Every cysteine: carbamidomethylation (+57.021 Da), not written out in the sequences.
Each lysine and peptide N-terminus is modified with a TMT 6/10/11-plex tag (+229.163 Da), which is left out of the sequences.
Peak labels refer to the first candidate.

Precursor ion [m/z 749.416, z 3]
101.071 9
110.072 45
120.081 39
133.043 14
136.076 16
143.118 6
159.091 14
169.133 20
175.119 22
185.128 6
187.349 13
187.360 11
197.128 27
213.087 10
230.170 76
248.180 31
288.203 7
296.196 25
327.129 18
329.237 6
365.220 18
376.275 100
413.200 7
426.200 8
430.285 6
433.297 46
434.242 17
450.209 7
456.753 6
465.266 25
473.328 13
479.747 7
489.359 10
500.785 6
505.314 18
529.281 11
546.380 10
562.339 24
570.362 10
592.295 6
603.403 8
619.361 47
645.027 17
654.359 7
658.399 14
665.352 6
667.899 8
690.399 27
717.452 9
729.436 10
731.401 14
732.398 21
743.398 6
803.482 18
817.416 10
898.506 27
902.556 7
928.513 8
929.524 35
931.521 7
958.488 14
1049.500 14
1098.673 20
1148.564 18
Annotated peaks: 376.28 -> y1, 505.31 -> y2, 562.34 -> y3, 619.36 -> y4, 690.40 -> y5, 803.48 -> y6, 902.56 -> y7, 1098.67 -> y9, 430.29 -> b2, 658.40 -> b4, 729.44 -> b5, 1049.50 -> b7, 1148.56 -> b8, 296.20 -> int VPV, 133.04 -> imm(C(cam)), 230.17 -> cleaved tag
Leading candidate: TVVEACCVPVVIAGGEK, high, 98%
Molecular formula: C92[13C]8H170N22[15N]2O29S2
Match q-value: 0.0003
Protein: 2-amino-3,7-dideoxy-D-threo-hept-6-ulosonate synthase (DQK91_05055, A0A6P1ZNY8)
Position in protein: 189-205
Protein's organism: Oceanidesulfovibrio marinus
Observed mass: 2245.226 Da
Residues whose order the peaks leave open: T1-V2, V3-E4, P9-V10

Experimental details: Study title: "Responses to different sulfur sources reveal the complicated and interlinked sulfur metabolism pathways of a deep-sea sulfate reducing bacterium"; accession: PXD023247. Origin (species): Oceanidesulfovibrio marinus. Conditions of this sample: run type: fraction series; strain: CS1; material: cells. Protein digestion was performed with trypsin. Measured on Q Exactive Plus (HCD).